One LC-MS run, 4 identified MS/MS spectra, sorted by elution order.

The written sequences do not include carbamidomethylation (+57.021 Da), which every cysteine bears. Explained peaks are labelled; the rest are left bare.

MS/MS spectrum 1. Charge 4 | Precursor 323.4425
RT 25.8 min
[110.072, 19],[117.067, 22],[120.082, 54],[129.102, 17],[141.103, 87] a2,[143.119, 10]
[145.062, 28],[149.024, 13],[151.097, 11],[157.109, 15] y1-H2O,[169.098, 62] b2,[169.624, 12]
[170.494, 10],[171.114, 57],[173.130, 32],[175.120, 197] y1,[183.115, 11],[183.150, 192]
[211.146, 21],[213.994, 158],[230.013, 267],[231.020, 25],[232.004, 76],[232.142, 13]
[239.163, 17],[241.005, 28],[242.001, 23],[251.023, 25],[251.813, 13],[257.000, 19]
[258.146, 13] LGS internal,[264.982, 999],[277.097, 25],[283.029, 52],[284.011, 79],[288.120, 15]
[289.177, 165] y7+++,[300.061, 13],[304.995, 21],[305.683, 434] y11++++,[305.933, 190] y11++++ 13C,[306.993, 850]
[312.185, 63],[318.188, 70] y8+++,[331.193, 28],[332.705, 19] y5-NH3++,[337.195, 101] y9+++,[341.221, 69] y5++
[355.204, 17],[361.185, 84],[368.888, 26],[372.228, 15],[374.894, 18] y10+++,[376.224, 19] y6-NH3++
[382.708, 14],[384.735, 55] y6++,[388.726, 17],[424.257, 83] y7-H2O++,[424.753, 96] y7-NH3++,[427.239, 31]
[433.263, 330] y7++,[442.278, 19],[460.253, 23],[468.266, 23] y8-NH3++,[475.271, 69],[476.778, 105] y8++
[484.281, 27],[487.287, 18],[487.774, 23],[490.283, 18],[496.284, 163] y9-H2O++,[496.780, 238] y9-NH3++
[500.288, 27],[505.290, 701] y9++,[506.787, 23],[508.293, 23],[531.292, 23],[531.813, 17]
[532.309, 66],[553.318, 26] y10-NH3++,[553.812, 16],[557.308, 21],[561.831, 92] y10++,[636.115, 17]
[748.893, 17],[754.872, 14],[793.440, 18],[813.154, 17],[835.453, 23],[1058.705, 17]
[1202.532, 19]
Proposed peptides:
* APLGSPSPRPRR 0.99
Modifications: none
Share of listed intensity explained: 45%
Bond coverage: 8 of 11
Species: Homo sapiens
Residues the ladder does not order: P8-R11

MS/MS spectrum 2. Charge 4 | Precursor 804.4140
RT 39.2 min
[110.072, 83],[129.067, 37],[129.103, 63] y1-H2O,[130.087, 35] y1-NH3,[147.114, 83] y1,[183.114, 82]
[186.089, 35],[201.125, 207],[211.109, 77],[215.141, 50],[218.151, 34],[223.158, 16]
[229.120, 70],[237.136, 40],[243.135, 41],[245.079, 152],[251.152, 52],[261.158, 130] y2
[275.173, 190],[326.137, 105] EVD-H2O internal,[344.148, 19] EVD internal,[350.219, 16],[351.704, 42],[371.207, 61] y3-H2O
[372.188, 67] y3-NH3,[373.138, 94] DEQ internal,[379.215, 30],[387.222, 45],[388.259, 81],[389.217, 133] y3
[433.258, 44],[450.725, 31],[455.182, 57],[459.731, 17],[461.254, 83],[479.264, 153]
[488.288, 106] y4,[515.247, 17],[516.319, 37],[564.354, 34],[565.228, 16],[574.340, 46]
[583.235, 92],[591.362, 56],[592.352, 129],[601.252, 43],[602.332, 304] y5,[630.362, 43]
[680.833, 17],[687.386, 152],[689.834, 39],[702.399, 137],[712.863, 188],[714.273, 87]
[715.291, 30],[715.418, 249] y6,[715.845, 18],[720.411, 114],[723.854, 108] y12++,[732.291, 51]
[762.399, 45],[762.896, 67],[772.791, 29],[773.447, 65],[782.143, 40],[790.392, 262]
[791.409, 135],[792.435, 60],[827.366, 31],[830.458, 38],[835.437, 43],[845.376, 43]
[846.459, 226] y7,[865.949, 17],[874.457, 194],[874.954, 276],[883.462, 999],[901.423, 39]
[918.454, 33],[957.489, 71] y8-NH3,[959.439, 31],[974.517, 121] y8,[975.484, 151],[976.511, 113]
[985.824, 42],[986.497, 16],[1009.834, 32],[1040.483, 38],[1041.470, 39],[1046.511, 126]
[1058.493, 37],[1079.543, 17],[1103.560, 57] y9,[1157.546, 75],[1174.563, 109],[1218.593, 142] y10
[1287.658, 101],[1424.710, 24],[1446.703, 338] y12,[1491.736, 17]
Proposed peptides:
* (carb)-YLTVAAIFRGRMSMKEVDEQMLNVQNK 0.90
Modifications: carbamylation on the N-terminus
Share of listed intensity explained: 28%
Bond coverage: 11 of 26
Residues the ladder does not order: Y1-K15, E16-V17

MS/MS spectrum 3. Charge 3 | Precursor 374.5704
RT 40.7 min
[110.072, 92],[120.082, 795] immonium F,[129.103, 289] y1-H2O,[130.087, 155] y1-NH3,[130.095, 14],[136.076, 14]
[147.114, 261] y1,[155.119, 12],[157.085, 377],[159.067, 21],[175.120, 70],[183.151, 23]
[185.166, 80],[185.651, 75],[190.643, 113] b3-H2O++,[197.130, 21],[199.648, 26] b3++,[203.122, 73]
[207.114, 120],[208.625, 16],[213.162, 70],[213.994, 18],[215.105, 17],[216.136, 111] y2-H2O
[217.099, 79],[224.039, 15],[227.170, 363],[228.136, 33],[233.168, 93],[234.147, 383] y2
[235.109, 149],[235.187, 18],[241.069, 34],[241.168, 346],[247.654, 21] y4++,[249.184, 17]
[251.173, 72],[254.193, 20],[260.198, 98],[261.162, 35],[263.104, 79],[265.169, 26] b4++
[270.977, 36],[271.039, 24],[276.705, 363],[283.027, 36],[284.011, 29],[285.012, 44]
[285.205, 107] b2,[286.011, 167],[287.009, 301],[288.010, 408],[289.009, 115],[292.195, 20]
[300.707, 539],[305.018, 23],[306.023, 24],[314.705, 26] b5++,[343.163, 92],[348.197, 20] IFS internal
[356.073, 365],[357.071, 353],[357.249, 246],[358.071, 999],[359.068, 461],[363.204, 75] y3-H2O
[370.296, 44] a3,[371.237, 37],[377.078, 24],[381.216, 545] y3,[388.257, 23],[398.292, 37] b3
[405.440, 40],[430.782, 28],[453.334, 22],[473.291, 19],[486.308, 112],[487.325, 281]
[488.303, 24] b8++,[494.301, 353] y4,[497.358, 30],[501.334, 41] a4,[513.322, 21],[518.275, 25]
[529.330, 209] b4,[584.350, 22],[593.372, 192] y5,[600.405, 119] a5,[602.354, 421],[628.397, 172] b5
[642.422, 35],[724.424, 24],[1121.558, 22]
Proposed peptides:
* RKLMVIFSK 0.99
Modifications: none
Share of listed intensity explained: 33%
Bond coverage: 7 of 8
Species: Homo sapiens
Residues the ladder does not order: R1-K2

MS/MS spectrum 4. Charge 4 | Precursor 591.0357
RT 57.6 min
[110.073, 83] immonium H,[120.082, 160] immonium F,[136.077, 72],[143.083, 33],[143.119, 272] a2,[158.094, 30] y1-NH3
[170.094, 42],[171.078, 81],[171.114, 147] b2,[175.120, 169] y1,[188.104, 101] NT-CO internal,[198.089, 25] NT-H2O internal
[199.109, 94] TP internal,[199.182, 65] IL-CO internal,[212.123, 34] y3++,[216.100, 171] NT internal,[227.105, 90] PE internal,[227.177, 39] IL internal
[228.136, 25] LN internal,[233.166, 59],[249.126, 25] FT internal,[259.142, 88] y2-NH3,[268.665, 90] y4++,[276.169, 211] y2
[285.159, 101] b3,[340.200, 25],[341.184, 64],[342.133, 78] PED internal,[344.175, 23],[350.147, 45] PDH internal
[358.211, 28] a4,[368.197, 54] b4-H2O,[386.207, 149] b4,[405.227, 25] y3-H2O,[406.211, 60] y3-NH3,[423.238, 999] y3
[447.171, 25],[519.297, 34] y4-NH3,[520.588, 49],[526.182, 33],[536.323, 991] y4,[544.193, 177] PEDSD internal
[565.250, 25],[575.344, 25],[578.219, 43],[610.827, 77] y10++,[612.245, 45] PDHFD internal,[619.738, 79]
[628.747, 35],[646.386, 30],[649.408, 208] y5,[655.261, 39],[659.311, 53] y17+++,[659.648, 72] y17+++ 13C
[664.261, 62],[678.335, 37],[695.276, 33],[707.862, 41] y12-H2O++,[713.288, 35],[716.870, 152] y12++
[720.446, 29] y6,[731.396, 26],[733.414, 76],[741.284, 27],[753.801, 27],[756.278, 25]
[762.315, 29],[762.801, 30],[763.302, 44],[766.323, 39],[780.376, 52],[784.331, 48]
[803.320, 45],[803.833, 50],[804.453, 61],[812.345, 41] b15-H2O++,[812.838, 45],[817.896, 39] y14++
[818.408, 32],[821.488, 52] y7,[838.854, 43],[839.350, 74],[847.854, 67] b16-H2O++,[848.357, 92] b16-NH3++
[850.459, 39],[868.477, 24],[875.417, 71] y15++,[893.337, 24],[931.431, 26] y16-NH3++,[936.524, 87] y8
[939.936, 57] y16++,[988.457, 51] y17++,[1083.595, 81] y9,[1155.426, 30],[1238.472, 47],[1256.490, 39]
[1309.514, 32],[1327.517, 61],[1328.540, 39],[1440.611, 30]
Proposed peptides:
* GLNTPEDSDPDHFDTAILFTR 0.99
Modifications: none
Share of listed intensity explained: 74%
Bond coverage: 17 of 20
Species: Homo sapiens
Residues the ladder does not order: G1-L2, S8-D9, P10-D11

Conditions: This sample is of Homo sapiens origin. The protein sample was treated with trypsin for digestion. Precursors were fragmented using HCD.